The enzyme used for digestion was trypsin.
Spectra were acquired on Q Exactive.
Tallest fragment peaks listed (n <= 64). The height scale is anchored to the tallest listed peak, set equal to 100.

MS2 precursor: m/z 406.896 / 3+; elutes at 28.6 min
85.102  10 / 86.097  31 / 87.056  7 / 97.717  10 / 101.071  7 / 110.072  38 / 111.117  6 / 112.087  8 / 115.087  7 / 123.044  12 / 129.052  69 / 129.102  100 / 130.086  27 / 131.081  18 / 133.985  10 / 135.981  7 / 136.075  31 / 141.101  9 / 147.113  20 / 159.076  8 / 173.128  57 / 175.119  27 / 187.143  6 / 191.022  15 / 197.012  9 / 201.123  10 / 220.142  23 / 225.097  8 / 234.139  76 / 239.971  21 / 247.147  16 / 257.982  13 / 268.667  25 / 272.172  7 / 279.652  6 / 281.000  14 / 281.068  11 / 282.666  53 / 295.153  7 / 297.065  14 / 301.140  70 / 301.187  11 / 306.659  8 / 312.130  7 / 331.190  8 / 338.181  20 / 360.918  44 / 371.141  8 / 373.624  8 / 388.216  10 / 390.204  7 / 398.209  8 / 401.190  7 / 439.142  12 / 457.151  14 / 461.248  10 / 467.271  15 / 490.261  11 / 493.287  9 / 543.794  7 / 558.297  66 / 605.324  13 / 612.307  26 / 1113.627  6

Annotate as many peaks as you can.
  112.087 imm R-NH3
  115.087 a2+
  175.119 y1+
  234.139 b5++
  279.652 y6++
  282.666 b6++
  331.190 b7++
  390.204 y4+
  461.248 y5+
  467.271 b5+
  558.297 y6+

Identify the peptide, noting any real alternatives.
AARAPPPPAAGSR
Confidence in the match: almost certain

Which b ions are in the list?
b5, b6 and b7.

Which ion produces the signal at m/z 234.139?
The m/z 234.139 peak is b5++, meaning the first 5 residues (AARAP), charge 2+.

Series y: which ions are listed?
y1, y4, y5 and y6.